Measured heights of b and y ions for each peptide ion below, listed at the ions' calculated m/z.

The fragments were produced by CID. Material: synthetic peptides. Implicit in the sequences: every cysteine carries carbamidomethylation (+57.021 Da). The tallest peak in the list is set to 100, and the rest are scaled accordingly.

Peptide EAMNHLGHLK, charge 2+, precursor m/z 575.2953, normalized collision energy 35
201.0870:5 <b2>
260.1969:17 <y2>
284.1843:1 <y5(2+)>
292.1183:1 <b5(2+)>
332.1275:2 <b3>
352.7137:4 <y6(2+)>
397.2558:11 <y3>
409.7352:16 <y7(2+)>
445.7005:16 <b8(2+)>
446.1704:16 <b4>
454.2773:63 <y4>
475.2555:37 <y8(2+)>
502.2426:34 <b9(2+)>
510.7740:55 <y9(2+)>
567.3613:100 <y5>
583.2293:7 <b5>
696.3134:32 <b6>
704.4202:34 <y6>
753.3348:11 <b7>
818.4631:29 <y7>
890.3937:22 <b8>
949.5037:10 <y8>
1003.4778:33 <b9>
1020.5408:1 <y9>

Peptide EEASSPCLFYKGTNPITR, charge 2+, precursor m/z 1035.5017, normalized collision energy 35
330.1296:1 <b3>
389.2507:1 <y3>
417.1616:1 <b4>
486.3035:20 <y4>
504.1936:1 <b5>
525.2905:1 <y9(2+)>
598.8248:2 <y10(2+)>
600.3464:10 <y5>
601.2464:4 <b6>
685.3083:1 <b12(2+)>
701.3940:10 <y6>
735.3821:4 <y12(2+)>
735.8321:4 <b13(2+)>
758.4155:90 <y7>
761.2770:1 <b7>
783.9085:100 <y13(2+)>
827.4245:30 <y14(2+)>
841.3799:1 <b15(2+)>
870.9406:30 <y15(2+)>
874.3611:4 <b8>
886.5105:46 <y8>
897.9220:5 <b16(2+)>
948.4459:2 <b17(2+)>
970.9803:13 <y17(2+)>
1021.4295:8 <b9>
1049.5739:54 <y9>
1184.4928:6 <b10>
1196.6422:47 <y10>
1309.7263:17 <y11>
1312.5878:5 <b11>
1369.6093:3 <b12>
1469.7570:8 <y12>
1470.6570:7 <b13>
1566.8097:51 <y13>
1584.6998:12 <b14>
1653.8418:6 <y14>
1681.7527:1 <b15>
1740.8738:2 <y15>
1794.8367:1 <b16>
1811.9109:1 <y16>
1895.8844:2 <b17>
1940.9535:1 <y17>

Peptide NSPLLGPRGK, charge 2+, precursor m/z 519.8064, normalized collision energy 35
202.0822:4 <b2>
204.1343:1 <y2>
257.6584:1 <y5(2+)>
299.1350:2 <b3>
314.2005:1 <y6(2+)>
360.2354:1 <y3>
370.7425:1 <y7(2+)>
412.2191:5 <b4>
418.2429:1 <b8(2+)>
419.2689:100 <y8(2+)>
446.7536:2 <b9(2+)>
457.2881:7 <y4>
462.7849:16 <y9(2+)>
514.3096:27 <y5>
525.3031:1 <b5>
582.3246:1 <b6>
627.3937:16 <y6>
679.3774:1 <b7>
740.4777:3 <y7>
835.4785:2 <b8>
837.5305:23 <y8>
892.4999:1 <b9>
924.5625:1 <y9>

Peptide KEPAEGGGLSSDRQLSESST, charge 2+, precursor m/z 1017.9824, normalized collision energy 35
294.1296:1 <y3>
355.1976:1 <b3>
423.1722:1 <y4>
426.2347:1 <b4>
507.2485:1 <b11(2+)>
510.2042:2 <y5>
555.2571:8 <y10(2+)>
555.2773:8 <b5>
612.2988:1 <b6>
623.2883:1 <y6>
655.3151:1 <y12(2+)>
669.3203:5 <b7>
683.8259:1 <y13(2+)>
706.8419:1 <b14(2+)>
712.3366:1 <y14(2+)>
726.3417:1 <b8>
740.8474:1 <y15(2+)>
751.3469:1 <y7>
763.3839:10 <b15(2+)>
805.3687:1 <y16(2+)>
806.8999:4 <b16(2+)>
839.4258:7 <b9>
871.4212:44 <b17(2+)>
889.4136:100 <y18(2+)>
907.4479:38 <y8>
914.9372:6 <b18(2+)>
926.4578:3 <b10>
958.4532:20 <b19(2+)>
1013.4898:1 <b11>
1022.4749:2 <y9>
1109.5070:9 <y10>
1128.5167:21 <b12>
1196.5389:18 <y11>
1284.6179:3 <b13>
1309.6230:4 <y12>
1366.6445:6 <y13>
1412.6764:2 <b14>
1423.6659:6 <y14>
1480.6874:24 <y15>
1525.7605:2 <b15>
1609.7300:5 <y16>
1612.7925:1 <b16>
1680.7671:2 <y17>
1741.8351:1 <b17>
1777.8198:12 <y18>
1828.8672:1 <b18>
1906.8624:1 <y19>

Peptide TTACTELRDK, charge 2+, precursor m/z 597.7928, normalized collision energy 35
203.1026:5 <b2>
262.1397:6 <y2>
274.1397:1 <b3>
330.6874:1 <y5(2+)>
381.2112:1 <y6(2+)>
418.2408:16 <y3>
434.1704:4 <b4>
461.2266:15 <y7(2+)>
467.2266:1 <b8(2+)>
496.7451:100 <y8(2+)>
524.7401:4 <b9(2+)>
531.3250:26 <y4>
535.2181:2 <b5>
547.2690:27 <y9(2+)>
660.3675:14 <y5>
664.2607:2 <b6>
761.4152:41 <y6>
777.3447:1 <b7>
921.4459:27 <y7>
933.4459:12 <b8>
992.4830:38 <y8>
1048.4728:27 <b9>
1093.5306:1 <y9>

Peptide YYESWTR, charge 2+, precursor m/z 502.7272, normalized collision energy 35
175.1190:1 <y1>
275.1426:1 <y4(2+)>
276.1666:5 <y2>
327.1339:31 <b2>
339.6639:1 <y5(2+)>
421.1956:1 <y6(2+)>
456.1765:11 <b3>
462.2459:7 <y3>
543.2086:3 <b4>
549.2780:30 <y4>
678.3206:100 <y5>
729.2878:2 <b5>
830.3356:1 <b6>
841.3839:7 <y6>

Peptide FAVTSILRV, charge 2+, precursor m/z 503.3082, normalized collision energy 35
219.1128:51 <b2>
250.6814:1 <y4(2+)>
274.1874:20 <y2>
294.1974:1 <y5(2+)>
318.1812:24 <b3>
344.7213:1 <y6(2+)>
387.2714:35 <y3>
394.2554:12 <y7(2+)>
419.2289:18 <b4>
429.7740:1 <y8(2+)>
444.7687:100 <b8(2+)>
500.3555:1 <y4>
506.2609:4 <b5>
587.3875:54 <y5>
619.3450:9 <b6>
688.4352:100 <y6>
732.4291:6 <b7>
787.5036:65 <y7>
858.5407:5 <y8>
888.5302:6 <b8>

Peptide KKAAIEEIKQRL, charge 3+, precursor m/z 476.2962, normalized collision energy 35
129.1022:1 <b2(2+)>
200.1394:1 <b4(2+)>
257.1972:2 <b2>
272.6819:5 <y4(2+)>
288.2030:2 <y2>
321.2027:1 <b6(2+)>
328.2343:1 <b3>
329.2239:27 <y5(2+)>
385.7240:5 <b7(2+)>
393.7452:7 <y6(2+)>
399.2714:1 <b4>
416.2616:19 <y3>
442.2660:2 <b8(2+)>
458.2665:5 <y7(2+)>
506.3135:2 <b9(2+)>
512.3555:2 <b5>
514.8086:5 <y8(2+)>
544.3566:15 <y4>
550.3271:8 <y9(2+)>
570.3428:1 <b10(2+)>
585.8457:68 <y10(2+)>
641.3981:10 <b6>
648.3933:6 <b11(2+)>
649.8932:100 <y11(2+)>
657.4406:6 <y5>
770.4407:11 <b7>
786.4832:3 <y6>
883.5247:3 <b8>
915.5258:3 <y7>
1011.6197:1 <b9>
1028.6099:1 <y8>
1099.6470:1 <y9>
1170.6841:1 <y10>

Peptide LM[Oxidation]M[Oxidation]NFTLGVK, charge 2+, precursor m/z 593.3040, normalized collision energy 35
246.1812:2 <y2>
259.1708:1 <y5(2+)>
261.1267:19 <b2>
303.2027:17 <y3>
408.1621:4 <b3>
416.2867:12 <y4>
463.2442:4 <y8(2+)>
517.3344:18 <y5>
522.2051:4 <b4>
536.7619:72 <y9(2+)>
664.4028:11 <y6>
669.2735:6 <b5>
770.3212:3 <b6>
778.4457:21 <y7>
883.4052:6 <b7>
925.4811:100 <y8>
940.4267:5 <b8>
1039.4951:12 <b9>
1072.5166:2 <y9>

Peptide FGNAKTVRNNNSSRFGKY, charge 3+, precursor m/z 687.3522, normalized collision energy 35
205.0972:2 <b2>
310.1635:1 <b6(2+)>
310.1761:1 <y2>
319.1401:15 <b3>
359.6978:1 <b7(2+)>
367.1976:1 <y3>
379.2032:1 <y6(2+)>
390.1772:12 <b4>
422.7192:1 <y7(2+)>
437.7483:5 <b8(2+)>
479.7407:1 <y8(2+)>
494.7698:2 <b9(2+)>
514.2660:3 <y4>
518.2722:4 <b5>
551.7913:7 <b10(2+)>
593.7836:2 <y10(2+)>
608.8127:6 <b11(2+)>
652.3287:4 <b12(2+)>
670.3671:5 <y5>
671.8342:3 <y11(2+)>
695.8447:1 <b13(2+)>
718.3882:2 <b7>
721.3684:22 <y12(2+)>
757.3992:9 <y6>
771.8922:100 <y13(2+)>
773.8953:8 <b14(2+)>
835.9397:71 <y14(2+)>
844.4312:11 <y7>
847.4295:3 <b15(2+)>
871.4583:44 <y15(2+)>
874.4894:2 <b8>
875.9402:6 <b16(2+)>
928.4797:28 <y16(2+)>
939.9877:34 <b17(2+)>
956.9905:17 <y17(2+)>
958.4741:9 <y8>
988.5323:1 <b9>
1072.5171:2 <y9>
1102.5752:1 <b10>
1186.5599:4 <y10>
1216.6182:1 <b11>
1303.6501:1 <b12>
1342.6610:1 <y11>
1390.6823:1 <b13>
1441.7295:1 <y12>
1546.7833:1 <b14>

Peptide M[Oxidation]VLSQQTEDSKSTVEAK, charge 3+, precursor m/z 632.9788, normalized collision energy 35
218.1499:3 <y2>
247.1111:7 <b2>
274.1579:1 <y5(2+)>
317.6740:1 <y6(2+)>
347.1925:1 <y3>
360.1952:10 <b3>
381.7214:1 <y7(2+)>
425.2375:4 <y8(2+)>
446.2609:1 <y4>
447.2272:1 <b4>
482.7509:2 <y9(2+)>
547.2722:2 <y10(2+)>
547.3086:2 <y5>
575.2858:1 <b5>
597.7961:4 <y11(2+)>
661.8253:5 <y12(2+)>
675.8139:1 <b12(2+)>
703.3444:1 <b6>
725.8546:7 <y13(2+)>
726.3378:7 <b13(2+)>
762.4356:1 <y7>
769.3707:57 <y14(2+)>
775.8719:1 <b14(2+)>
804.3920:1 <b7>
825.9127:100 <y15(2+)>
840.3932:3 <b15(2+)>
849.4677:1 <y8>
875.4469:7 <y16(2+)>
875.9118:7 <b16(2+)>
933.4346:1 <b8>
964.4946:1 <y9>
1048.4615:1 <b9>
1093.5371:1 <y10>
1135.4935:1 <b10>
1194.5848:1 <y11>
1322.6434:1 <y12>
1350.6206:1 <b12>

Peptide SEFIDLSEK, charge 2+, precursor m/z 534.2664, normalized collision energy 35
217.0819:29 <b2>
276.1554:1 <y2>
363.1874:8 <y3>
364.1503:16 <b3>
426.2291:9 <y7(2+)>
476.2715:4 <y4>
477.2344:9 <b4>
490.7504:1 <y8(2+)>
591.2985:23 <y5>
592.2613:6 <b5>
704.3825:25 <y6>
705.3454:10 <b6>
792.3774:1 <b7>
851.4509:100 <y7>
921.4200:1 <b8>
980.4935:1 <y8>